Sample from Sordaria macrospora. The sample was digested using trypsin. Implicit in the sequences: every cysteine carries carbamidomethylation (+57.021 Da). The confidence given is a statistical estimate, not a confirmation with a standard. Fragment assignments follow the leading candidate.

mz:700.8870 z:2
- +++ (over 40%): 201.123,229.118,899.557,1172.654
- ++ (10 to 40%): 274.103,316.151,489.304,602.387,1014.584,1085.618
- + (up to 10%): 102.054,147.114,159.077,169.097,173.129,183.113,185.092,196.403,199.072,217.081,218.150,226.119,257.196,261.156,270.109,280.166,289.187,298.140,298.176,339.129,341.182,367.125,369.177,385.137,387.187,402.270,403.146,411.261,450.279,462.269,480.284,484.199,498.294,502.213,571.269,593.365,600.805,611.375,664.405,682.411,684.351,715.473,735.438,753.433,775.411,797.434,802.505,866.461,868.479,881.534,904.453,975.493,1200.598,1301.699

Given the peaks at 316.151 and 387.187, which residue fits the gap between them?
gap=71.036; residue=alanine (A); residue mass=71.037

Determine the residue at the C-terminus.
K, that is, lysine.

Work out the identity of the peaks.
- y(1) +K, 147.114
- y(2) +A, 218.150
- y(3) +A, 289.187
- y(4) +L, 402.270
- y(5) +S, 489.304
- y(6) +L, 602.387
- y(7) +L, 715.473
- y(8) +S, 802.505
- y(9) +P, 899.557
- y(9)++, 450.279
- y(10) +D, 1014.584
- y(11) +A, 1085.618
- y(12) +S, 1172.654
- y(13) +E, 1301.699
- b(2) +VE, 229.118
- b(3) +S, 316.151
- b(4) +A, 387.187
- b(5) +D, 502.213
- b(3)-H2O, 298.140
- b(4)-H2O, 369.177
- b(5)-H2O, 484.199
- a(2), 201.123
- internal SA, 159.077
- internal PS, 185.092
- internal ES-H2O, 199.072
- internal ES, 217.081
- internal SAD, 274.103
- internal PSL-H2O, 280.166
- internal PSL, 298.176
- internal ESAD, 403.146
- internal PSLL, 411.261
- internal PSLLS, 498.294
- internal PSLLSL, 611.375
- E immonium, 102.054

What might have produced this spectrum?
VESADPSLLSLAAK
Match confidence: 0.99
Could also be: -

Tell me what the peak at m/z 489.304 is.
Ion y(5) is the peak at m/z 489.304: the last 5 residues (SLAAK), charge 1+.

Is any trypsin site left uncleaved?
Zero missed sites.

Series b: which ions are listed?
b2, b3, b4 and b5.